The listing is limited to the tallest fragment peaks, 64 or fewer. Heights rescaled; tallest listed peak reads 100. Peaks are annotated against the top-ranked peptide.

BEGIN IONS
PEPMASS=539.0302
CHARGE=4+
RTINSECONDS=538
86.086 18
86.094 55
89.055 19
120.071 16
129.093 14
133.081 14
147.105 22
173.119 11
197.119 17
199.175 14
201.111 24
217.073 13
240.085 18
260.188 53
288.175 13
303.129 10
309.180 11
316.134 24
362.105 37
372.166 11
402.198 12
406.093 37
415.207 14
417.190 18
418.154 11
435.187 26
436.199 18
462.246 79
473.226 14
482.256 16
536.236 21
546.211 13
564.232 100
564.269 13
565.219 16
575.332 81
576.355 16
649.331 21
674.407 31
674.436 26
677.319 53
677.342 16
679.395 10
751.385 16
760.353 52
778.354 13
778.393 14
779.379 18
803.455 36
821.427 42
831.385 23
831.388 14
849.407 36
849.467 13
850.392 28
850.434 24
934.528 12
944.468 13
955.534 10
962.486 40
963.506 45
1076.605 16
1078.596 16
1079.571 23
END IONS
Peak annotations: y4 462.25, y5 +I 575.33, y5++ 288.18, y6 +V 674.41, y7 +E 803.46, b4 564.23, b5 +L 677.32, b6 +T 778.35, b7 +A 849.41, b8 +L 962.49, y13-H2O++ 679.40, b3-H2O 417.19, b6-H2O 760.35, b7-H2O 831.39, b8-H2O 944.47, b8-NH3++ 473.23, Imm-L/I 86.09
Putative IDs: {"RYDELTALLSSTEVISDIK": 0.90}
Modifications: none
Chemical formula: C94H157N23O34
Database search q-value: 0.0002
Measured neutral mass: 2152.092 Da

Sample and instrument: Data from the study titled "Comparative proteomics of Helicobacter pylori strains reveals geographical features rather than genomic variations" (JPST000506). Experimental condition: organism: Helicobacter pylori. Proteins were cut into peptides with trypsin.